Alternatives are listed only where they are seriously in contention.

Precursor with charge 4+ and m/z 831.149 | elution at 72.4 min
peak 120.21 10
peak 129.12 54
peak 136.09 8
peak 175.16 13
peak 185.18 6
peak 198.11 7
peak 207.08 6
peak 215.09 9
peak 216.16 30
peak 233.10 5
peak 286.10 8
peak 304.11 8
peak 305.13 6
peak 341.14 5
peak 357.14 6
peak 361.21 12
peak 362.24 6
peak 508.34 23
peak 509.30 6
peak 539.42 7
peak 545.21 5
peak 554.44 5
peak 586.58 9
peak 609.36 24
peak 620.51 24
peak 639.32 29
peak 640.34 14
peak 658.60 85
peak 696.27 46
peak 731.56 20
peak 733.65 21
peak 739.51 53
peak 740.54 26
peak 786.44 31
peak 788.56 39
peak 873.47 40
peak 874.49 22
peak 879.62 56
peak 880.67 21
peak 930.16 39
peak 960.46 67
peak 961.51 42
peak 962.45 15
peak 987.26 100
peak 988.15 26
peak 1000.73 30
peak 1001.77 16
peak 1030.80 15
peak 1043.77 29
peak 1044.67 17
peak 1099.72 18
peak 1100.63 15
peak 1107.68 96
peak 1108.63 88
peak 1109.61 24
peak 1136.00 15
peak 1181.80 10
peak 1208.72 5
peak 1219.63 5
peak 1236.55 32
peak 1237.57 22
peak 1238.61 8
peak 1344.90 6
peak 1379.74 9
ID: SKPLQEAVDRGHAADGPENLEFSSFMFWR 0.99
Molecular formula: C148H217N41O45S
Share of listed intensity explained: 61%
Taxon: Mus musculus
Order not shown by the fragments: S1-K2, P3-R10, G11-D15, G16-E18
Assigned peaks: 120.21 is F immonium, 175.16 is y(1), 198.11 is b(2)-H2O, 216.16 is b(2), 361.21 is y(2), 508.34 is y(3), 509.30 is y(3) M+1, 620.51 is b(18)+++, 639.32 is y(4), 640.34 is y(4) M+1, 658.60 is b(19)+++, 696.27 is b(20)+++, 739.51 is b(21)+++, 786.44 is y(5), 788.56 is b(15)++, 873.47 is y(6), 874.49 is y(6) M+1, 930.16 is b(18)++, 960.46 is y(7), 961.51 is y(7) M+1, 987.26 is b(19)++, 1043.77 is b(20)++, 1099.72 is y(19)++, 1107.68 is y(8), 1181.80 is b(22)++ or b(11), 1219.63 is y(9)-NH3, 1236.55 is y(9), 1237.57 is y(9) M+1

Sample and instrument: The sample was taken from Mus musculus. Sample details: strain: TX1072 female embryonic stem cell line or derived clone; material: embryonic stem cell nuclear extract; extract: anti-FLAG immunoprecipitation, on-bead digest. Digestion of the proteins employed trypsin. Measured on Orbitrap Fusion (HCD). Expect fragment mass errors of up to 0.5 m/z.